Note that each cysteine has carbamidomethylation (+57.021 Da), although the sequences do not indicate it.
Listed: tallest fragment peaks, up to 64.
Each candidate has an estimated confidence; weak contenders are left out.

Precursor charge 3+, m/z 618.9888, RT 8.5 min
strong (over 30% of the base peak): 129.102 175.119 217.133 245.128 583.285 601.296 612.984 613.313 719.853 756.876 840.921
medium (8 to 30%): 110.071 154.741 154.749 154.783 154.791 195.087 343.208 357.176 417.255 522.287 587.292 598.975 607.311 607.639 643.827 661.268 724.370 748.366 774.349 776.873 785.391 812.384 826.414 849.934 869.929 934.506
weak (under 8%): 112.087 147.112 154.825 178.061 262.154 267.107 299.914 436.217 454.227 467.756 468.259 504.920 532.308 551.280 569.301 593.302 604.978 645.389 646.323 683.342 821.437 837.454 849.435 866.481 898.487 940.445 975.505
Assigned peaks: [(175.12, "y1+"), (417.26, "y3+"), (646.32, "y5+"), (522.29, "y8++"), (643.83, "y10++"), (756.88, "y12++"), (504.92, "y12+++"), (343.21, "b3+"), (569.30, "b5+"), (683.34, "b6+"), (812.38, "b7+"), (940.45, "b8+"), (719.85, "b12++"), (776.87, "b13++"), (840.92, "b14++"), (785.39, "y6-NH3+"), (898.49, "y7-NH3+"), (748.37, "y12-NH3++"), (826.41, "y13-NH3++"), (869.93, "y14-NH3++"), (612.98, "p-H2O+++"), (613.31, "p-NH3+++"), (112.09, "immonium R-NH3")]
Candidate sequences:
#1 VSRPENEQLRNDNKR 0.99
PTMs: none | Monoisotopic mass: 1853.9456 Da | Error: -0.6 ppm | Matched intensity: 52% | Backbone bonds with an ion: 9 of 14 | Species: Homo sapiens | Measured neutral mass: 1853.945 Da | Order not shown by the fragments: V1-R3, P4-E5, L9-R10, N11-D12

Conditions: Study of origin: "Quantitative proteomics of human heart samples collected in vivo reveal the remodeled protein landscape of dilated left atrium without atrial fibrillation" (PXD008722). In terms of species, the sample is from Homo sapiens. Recorded for this sample: material: right atrium biopsy; clinical group: mitral valve regurgitation; fraction: 12. Cleaved with trypsin. Fragmentation by HCD; spectra measured on Q Exactive.